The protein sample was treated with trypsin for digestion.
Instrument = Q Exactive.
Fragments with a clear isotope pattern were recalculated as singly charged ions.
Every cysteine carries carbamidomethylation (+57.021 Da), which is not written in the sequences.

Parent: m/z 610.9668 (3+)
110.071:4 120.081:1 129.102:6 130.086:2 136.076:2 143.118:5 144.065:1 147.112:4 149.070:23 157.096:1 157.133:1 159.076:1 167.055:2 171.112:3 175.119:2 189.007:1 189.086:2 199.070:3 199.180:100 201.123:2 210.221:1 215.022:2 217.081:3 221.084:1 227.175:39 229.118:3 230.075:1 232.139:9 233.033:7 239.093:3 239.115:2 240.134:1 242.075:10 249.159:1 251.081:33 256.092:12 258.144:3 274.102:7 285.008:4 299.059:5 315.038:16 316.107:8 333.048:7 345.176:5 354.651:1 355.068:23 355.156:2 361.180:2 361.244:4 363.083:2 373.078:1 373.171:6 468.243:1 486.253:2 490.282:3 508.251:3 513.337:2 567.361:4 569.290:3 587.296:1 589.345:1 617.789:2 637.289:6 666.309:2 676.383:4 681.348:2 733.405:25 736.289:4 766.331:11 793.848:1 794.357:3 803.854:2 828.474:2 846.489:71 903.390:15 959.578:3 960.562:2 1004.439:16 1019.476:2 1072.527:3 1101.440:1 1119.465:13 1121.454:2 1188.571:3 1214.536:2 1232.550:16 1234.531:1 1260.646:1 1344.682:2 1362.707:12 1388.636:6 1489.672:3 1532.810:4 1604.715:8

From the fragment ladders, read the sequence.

In neutral form, the 3+ precursor at m/z 610.9668 has a mass of 1829.879 Da.

The y series is read from the C-terminus and starts from water plus a proton (19.018):
y1 175.119: +156.101 = R
y2 232.139: +57.020 = G
y3 361.180: +129.041 = E
y4 508.251: +147.071 = F
y5 637.289: +129.038 = E
y6 766.331: +129.042 = E
y7 903.390: +137.059 = H
y8 1004.439: +101.049 = T
y9 1119.465: +115.026 = D
y10 1232.550: +113.085 = L/I
y? 1388.636: +156.086 = perhaps R, or G + V (order unknown)
y? 1489.672: +101.036 = T
y? 1604.715: +115.043 = D
Whole peptide (MH+) minus the last y ion: 226.17 = tentatively L/I + L/I

Reading, N- to C-terminus: <gap 226.17>DT<gap 156.086>LDTHEEFEGR (unresolved stretches are given as masses). Leu and Ile weigh the same, so both are written L.

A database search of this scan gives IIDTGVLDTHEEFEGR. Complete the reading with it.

Gap 226.17 -> II (226.168)
Gap 156.086 -> GV (156.090)
Calculated mass 1829.880 Da; observed 1829.879 Da.

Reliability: firm
Explained peaks:
| m/z | ion |
|---|---|
| 110.071 | imm H |
| 120.081 | imm F |
| 175.119 | y1 |
| 199.180 | a2 |
| 227.175 | b2 |
| 232.139 | y2 |
| 240.134 | internal TGV-H2O |
| 256.092 | internal DTG-H2O |
| 258.144 | internal TGV |
| 274.102 | internal DTG |
| 361.180 | y3 |
| 373.171 | internal DTGV |
| 508.251 | y4 |
| 637.289 | y5 |
| 666.309 | y11^2+ |
| 766.331 | y6 |
| 793.848 | y14-H2O^2+ |
| 794.357 | y14-NH3^2+ |
| 903.390 | y7 |
| 1004.439 | y8 |
| 1101.440 | y9-H2O |
| 1119.465 | y9 |
| 1214.536 | y10-H2O |
| 1232.550 | y10 |
| 1388.636 | y12 |
| 1489.672 | y13 |
| 1604.715 | y14 |